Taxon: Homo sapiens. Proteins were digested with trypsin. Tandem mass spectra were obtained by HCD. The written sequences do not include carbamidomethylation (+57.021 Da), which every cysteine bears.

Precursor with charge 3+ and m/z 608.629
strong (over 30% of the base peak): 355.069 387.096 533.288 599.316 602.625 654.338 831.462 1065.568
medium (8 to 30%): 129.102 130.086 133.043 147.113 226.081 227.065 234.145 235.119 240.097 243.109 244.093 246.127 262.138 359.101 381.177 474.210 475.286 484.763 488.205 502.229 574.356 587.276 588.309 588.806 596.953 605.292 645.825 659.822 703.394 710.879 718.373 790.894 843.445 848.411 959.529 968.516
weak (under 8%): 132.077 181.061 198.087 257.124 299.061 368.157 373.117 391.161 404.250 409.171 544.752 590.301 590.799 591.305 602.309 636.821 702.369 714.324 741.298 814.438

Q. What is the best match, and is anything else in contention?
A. QDCINQPHLLNQTDK (confidence 99%)

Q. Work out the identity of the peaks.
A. 129.102 is y1-H2O; 130.086 is y1-NH3; 133.043 is imm. C(cam); 147.113 is y1; 226.081 is b2-H2O; 227.065 is b2-NH3; 235.119 is int. PH; 243.109 is int. NQ; 244.093 is b2; 246.127 is y4^2; 262.138 is y2; 387.096 is b3-NH3; 484.763 is y8^2; 488.205 is b8-H2O^2; 533.288 is y9^2; 544.752 is b9-H2O^2; 587.276 is y5-H2O; 588.309 is y10-H2O^2; 588.806 is y10-NH3^2; 602.625 is precursor-H2O^3; 605.292 is y5; 645.825 is y11-NH3^2; 654.338 is y11^2; 702.369 is y12-NH3^2; 710.879 is y12^2; 718.373 is y6; 741.298 is b6-H2O; 790.894 is y13^2; 814.438 is y7-NH3; 831.462 is y7; 848.411 is y14^2; 968.516 is y8; 1065.568 is y9

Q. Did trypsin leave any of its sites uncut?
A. None.

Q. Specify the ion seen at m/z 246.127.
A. Peak at m/z 246.127, assigned y4^2: the last 4 residues (QTDK), charge 2+.

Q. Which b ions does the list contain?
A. b2.